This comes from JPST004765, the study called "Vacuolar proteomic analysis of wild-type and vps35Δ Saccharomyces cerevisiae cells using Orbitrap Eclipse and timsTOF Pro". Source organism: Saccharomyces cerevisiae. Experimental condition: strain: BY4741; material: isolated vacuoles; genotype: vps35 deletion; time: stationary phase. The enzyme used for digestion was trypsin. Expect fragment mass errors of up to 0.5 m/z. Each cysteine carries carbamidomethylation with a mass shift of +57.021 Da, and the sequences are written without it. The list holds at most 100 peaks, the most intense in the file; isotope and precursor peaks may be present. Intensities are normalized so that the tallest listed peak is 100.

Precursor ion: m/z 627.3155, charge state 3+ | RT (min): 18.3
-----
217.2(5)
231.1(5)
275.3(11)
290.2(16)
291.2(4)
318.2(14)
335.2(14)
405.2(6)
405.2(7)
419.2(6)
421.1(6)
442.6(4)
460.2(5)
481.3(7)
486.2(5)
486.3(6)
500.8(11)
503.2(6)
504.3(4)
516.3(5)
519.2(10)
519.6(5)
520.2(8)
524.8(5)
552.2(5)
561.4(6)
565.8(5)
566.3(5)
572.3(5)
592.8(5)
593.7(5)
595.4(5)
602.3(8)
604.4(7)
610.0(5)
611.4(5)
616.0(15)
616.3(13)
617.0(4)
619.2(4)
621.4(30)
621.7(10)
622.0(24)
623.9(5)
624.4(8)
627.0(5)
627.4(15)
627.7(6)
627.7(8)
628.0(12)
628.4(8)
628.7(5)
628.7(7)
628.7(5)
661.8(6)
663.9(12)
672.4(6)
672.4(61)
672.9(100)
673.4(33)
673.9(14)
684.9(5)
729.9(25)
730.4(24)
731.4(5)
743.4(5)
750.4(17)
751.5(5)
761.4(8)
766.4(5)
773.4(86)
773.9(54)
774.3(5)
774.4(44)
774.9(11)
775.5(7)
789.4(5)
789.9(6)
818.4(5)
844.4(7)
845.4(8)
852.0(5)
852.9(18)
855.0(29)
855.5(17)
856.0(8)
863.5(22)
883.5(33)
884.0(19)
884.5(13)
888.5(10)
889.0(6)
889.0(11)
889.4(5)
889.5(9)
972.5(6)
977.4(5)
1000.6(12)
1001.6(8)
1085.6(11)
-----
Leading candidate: NGYSDPFVHIFVNDKK [99%]
Mods: none | Error: -0.9 ppm | Backbone bonds with an ion: 10 of 15 | Protein: Tricalbin-3 (TCB3, Q03640) | Protein positions: 1152-1167 | Protein's organism: Saccharomyces cerevisiae | Neutral mass: 1878.925 Da | Stretches of unproven order: F7-V8, F11-D14
Peak annotations: y2 at 275.3, b3-17 at 318.2, b3 at 335.2, b5-18 at 519.2, b6-18 at 616.3, parent-18^3+ at 621.4, y10^2+ at 623.9, y11^2+ at 672.4, y12^2+ at 729.9, y6 at 750.4, y6 isotope at 751.5, y13^2+ at 773.4, y7-18 at 845.4, y14^2+ at 855.0, y7 at 863.5, y15^2+ at 883.5, y8 at 1000.6, y8 isotope at 1001.6